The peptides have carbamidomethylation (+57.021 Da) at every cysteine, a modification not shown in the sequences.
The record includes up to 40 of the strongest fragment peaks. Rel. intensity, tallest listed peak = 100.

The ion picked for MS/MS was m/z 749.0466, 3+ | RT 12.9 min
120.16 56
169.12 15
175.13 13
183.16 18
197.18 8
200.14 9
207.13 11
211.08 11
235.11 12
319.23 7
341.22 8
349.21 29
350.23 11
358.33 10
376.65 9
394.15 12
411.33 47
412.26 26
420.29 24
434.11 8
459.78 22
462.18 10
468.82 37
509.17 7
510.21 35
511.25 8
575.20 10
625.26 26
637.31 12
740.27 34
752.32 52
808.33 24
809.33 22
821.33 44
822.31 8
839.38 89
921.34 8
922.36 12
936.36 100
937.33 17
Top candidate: GGLGSPGPKGDKGEPGGPGADGVPGK 45%
Observed mass: 2244.118 Da
Matched peaks: b9(2+) at 376.65, b10 +G at 808.33, b11(2+) +D at 462.18, b7-17 at 509.17, a3 at 200.14

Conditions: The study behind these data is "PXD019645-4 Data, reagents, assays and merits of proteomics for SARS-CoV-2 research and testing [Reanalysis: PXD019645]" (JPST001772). Protein digestion was performed with trypsin. Tandem mass spectra were obtained on Orbitrap Fusion Lumos. Fragments were measured at unit resolution, so match them within 0.5 m/z.